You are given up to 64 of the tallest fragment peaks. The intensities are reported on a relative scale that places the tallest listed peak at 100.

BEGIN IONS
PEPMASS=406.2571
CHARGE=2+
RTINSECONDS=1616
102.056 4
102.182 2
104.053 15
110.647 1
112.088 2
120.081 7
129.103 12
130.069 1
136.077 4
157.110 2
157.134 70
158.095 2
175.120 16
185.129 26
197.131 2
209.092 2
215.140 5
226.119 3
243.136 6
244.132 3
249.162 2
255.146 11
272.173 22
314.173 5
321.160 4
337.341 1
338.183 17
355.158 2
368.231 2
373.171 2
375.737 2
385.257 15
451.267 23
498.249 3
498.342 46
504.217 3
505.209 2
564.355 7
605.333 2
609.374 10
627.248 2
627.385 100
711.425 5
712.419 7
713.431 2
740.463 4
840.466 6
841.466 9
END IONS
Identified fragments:
m/z 175.120: y1 +R
m/z 272.173: y2 +P
m/z 385.257: y3 +L
m/z 498.342: y4 +L
m/z 627.385: y5 +E
m/z 740.463: y6 +L
m/z 185.129: b2 +AL
m/z 314.173: b3 +E
m/z 157.110: y1-H2O
m/z 158.095: y1-NH3
m/z 255.146: y2-NH3
m/z 368.231: y3-NH3
m/z 609.374: y5-H2O
m/z 157.134: a2
m/z 215.140: int. LE-CO
m/z 243.136: int. LE
m/z 102.056: E immonium
m/z 112.088: R-NH3 immonium
Sequences that fit:
- ALELLPR 0.99
Modified residues: none; Molecular formula: C37H66N10O10; Bonds covered: 6 of 6; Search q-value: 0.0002

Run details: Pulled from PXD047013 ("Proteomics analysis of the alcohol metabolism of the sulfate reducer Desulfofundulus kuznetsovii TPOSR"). The material is from Desulfofundulus sp. TPOSR. Sample conditions: strain: TPOSR (DSM 110707); genome: GCF_011393055.1; material: cells; treatment: lactate (20 mM) as electron donor; time: mid-exponential phase. Proteolytic enzyme: trypsin. Acquisition: HCD on Orbitrap Exploris 480.